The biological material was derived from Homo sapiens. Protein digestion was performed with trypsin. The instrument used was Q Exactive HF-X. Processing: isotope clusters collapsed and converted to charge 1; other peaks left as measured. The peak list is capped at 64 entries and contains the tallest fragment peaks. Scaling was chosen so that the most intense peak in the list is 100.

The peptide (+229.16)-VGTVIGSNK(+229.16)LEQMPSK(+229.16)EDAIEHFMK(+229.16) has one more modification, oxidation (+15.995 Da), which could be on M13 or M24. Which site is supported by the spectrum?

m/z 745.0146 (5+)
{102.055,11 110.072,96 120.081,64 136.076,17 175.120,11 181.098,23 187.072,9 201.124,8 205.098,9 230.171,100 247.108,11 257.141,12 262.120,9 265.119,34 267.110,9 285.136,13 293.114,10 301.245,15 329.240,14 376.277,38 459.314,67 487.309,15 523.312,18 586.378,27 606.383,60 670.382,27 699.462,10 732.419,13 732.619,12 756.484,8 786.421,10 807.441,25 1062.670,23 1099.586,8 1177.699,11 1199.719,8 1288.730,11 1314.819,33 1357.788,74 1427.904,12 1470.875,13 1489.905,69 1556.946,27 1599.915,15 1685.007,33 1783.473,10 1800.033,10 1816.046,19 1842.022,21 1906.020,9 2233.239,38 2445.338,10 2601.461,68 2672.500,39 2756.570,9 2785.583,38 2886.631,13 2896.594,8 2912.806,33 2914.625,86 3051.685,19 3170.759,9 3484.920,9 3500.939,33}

The answer is M24, corresponding to (+229.16)-VGTVIGSNK(+229.16)LEQMPSK(+229.16)EDAIEHFM(+15.99)K(+229.16). Checked against b18 at 2601.461, b19 at 2672.500 and b21 at 2914.625: M24 fits, no fit for M13.

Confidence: very high
Identified fragments: 376.277 = y1, 523.312 = y2, 670.382 = y3, 807.441 = y4, 1906.020 = y12, 329.240 = b1, 487.309 = b3, 586.378 = b4, 699.462 = b5, 756.484 = b6, 1314.819 = b9, 1427.904 = b10, 1556.946 = b11, 1685.007 = b12, 1816.046 = b13, 2601.461 = b18, 2672.500 = b19, 2785.583 = b20, 2914.625 = b21, 3051.685 = b22, 606.383 = y3-CH4SO, 1842.022 = y12-CH4SO, 3170.759 = y22-CH4SO, 2896.594 = b21-H2O, 301.245 = a1, 459.314 = a3, 2886.631 = a21, 187.072 = int(DA), 201.124 = int(TV), 257.141 = int(HF-CO), 267.110 = int(EH), 285.136 = int(HF), 786.421 = int(PSK(+229.16)ED), 102.055 = immonium E, 110.072 = immonium H, 120.081 = immonium F, 230.171 = tag ion